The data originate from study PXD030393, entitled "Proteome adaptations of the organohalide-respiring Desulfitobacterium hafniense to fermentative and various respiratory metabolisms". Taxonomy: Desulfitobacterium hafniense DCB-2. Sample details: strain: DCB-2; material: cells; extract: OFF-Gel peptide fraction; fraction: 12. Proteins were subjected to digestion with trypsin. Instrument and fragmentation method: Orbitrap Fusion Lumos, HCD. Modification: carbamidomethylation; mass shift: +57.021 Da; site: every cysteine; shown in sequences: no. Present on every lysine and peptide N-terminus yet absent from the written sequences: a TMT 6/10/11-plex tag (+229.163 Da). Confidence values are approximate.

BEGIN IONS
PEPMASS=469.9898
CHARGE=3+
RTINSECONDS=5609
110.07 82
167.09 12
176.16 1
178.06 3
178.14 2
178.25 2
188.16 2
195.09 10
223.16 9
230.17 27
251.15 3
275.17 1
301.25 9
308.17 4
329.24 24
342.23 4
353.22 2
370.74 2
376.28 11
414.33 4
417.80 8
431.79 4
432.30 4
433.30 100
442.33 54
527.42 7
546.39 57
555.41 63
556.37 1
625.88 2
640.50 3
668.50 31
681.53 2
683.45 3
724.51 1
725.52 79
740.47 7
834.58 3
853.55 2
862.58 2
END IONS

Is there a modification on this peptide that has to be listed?
No.

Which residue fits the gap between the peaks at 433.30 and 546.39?
The peaks are 113.09 apart, matching leucine or isoleucine (L/I) with residue mass 113.08.

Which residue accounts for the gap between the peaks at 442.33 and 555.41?
Here the gap is 113.08, a match for leucine or isoleucine (L/I) with its residue mass of 113.08.

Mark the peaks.
imm(H) (110.07), internal GH-CO (167.09), internal GH (195.09), internal HI-CO (223.16), intact tag (230.17), internal HI (251.15), a1 (301.25), internal LGH (308.17), b1 (329.24), y4(2+) (342.23), y5(2+) (370.74), y1 (376.28), a2 (414.33), b6(2+) (431.79), b6(2+) M+1 (432.30), y2 (433.30), b2 (442.33), a3 (527.42), y3 (546.39), b3 (555.41), a4 (640.50), b4 (668.50), y4 (683.45), b5 (725.52), y5 (740.47), a6 (834.58), y6 (853.55), b6 (862.58)

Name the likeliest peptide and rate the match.
VLLLGHIGK
Match confidence: firm, 99%

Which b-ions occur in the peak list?
b1, b2, b3, b4, b5 and b6.